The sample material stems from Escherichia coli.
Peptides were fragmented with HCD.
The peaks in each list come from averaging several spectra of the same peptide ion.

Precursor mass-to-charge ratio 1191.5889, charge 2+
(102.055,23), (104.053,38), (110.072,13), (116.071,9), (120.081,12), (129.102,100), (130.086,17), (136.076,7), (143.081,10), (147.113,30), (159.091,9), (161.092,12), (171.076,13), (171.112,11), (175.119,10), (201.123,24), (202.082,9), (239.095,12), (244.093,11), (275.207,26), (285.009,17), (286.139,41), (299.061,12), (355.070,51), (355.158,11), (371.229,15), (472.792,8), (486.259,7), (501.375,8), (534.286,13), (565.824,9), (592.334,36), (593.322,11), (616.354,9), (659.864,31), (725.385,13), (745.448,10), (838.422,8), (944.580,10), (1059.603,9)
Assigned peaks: [(147.113, "y1 +K"), (275.207, "y2 +K"), (501.375, "y4 +LI"), (745.448, "y6 +ED"), (944.580, "y8 +AK"), (1059.603, "y9 +D"), (616.354, "y11(2+) +TA"), (659.864, "y12(2+) +S"), (171.112, "b2 +IG"), (286.139, "b3 +D"), (486.259, "b5 +IS"), (129.102, "y1-H2O"), (130.086, "y1-NH3"), (102.055, "imm E"), (104.053, "imm M")]
Matches:
1. IGDISTSNEM[+15.9949]STADAKEDLIKK: high
Modified residues: oxidation on M10
Chemical formula: C98H168N26O40S
Calculated mass: 2381.1632 Da
Intensity explained: 51%
Protein's organism: Escherichia coli
Stretches of unproven order: I1-G2, I4-S5, T6-M10, T12-A13, A15-K16, E17-D18